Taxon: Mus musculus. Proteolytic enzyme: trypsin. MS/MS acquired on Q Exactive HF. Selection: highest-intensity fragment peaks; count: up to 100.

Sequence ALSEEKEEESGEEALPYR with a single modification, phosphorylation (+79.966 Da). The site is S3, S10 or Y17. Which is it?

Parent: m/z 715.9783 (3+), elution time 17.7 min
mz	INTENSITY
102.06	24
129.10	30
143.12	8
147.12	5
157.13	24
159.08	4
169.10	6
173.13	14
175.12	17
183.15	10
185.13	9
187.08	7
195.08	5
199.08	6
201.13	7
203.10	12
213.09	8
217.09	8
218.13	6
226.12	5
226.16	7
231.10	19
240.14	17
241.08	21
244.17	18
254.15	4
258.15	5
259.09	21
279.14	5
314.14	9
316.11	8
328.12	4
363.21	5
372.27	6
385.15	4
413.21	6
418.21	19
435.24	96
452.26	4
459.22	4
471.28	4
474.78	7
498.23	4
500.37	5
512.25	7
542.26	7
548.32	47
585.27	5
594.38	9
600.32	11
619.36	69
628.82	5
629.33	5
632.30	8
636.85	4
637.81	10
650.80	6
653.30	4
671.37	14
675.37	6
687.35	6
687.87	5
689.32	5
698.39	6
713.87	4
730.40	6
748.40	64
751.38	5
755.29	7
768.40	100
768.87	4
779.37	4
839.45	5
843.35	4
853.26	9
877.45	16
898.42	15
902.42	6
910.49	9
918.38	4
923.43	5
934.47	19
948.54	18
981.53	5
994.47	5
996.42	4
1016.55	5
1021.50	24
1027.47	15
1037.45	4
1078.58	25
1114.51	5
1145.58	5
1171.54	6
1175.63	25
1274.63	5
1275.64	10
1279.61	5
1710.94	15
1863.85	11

Localization to S3 is in line with y13++ at 768.87 and y9 at 1021.50; localization to S10 is not. Modification at S3 explains y3 at 435.24, y5 at 619.36 and y6 at 748.40; modification at Y17 does not. The site is S3, and the peptide is written ALS(ph)EEKEEESGEEALPYR.

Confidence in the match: 0.90
Fragment assignments: y3 = 435.24, y5 = 619.36, y6 = 748.40, y4 = 548.32, imm. E = 102.06, y9 = 1021.50, a2 = 157.13, y3-NH3 = 418.21, y8 = 934.47, y1 = 175.12, y7 = 877.45, b8-H3PO4 = 898.42, b9-H3PO4 = 1027.47, y16-H3PO4 = 1863.85, int. GEE = 316.11, b13-H2O++ = 755.29, y3++ = 218.13, b3-H3PO4 = 254.15, y13++ = 768.87, y8-NH3++ = 459.22